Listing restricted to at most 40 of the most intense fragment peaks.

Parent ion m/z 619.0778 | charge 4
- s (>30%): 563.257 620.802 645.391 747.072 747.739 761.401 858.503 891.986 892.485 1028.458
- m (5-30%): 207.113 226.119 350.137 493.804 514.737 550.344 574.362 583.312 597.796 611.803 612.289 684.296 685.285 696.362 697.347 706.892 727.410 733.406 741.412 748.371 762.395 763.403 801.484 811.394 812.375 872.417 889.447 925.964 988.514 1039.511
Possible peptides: {"SFDVNKPGAEVDDLKGGVAGGSILK": 0.90}
Modified residues: none
Theoretical neutral mass: 2472.2860 Da
Bond coverage: 9 of 24
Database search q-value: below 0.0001
Neutral mass: 2472.282 Da
Fragment annotation: a2 (207.11), PGA internal (226.12), b3 (350.14), y11++ (493.80), b10-NH3++ (514.74), y12++ (550.34), y6 (574.36), y7 (645.39), y23+++ (747.07), y9 (801.48), y10 (858.50), y19++ (891.99), y19++ isotope (892.49), b10-NH3 (1028.46)

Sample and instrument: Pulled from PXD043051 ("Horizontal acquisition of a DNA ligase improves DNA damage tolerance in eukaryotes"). The sample analysed here came from Adineta vaga. Sample conditions: material: whole animal soluble protein extract. Enzymatic digestion was performed using trypsin. Measurements were performed with timsTOF Pro as the instrument.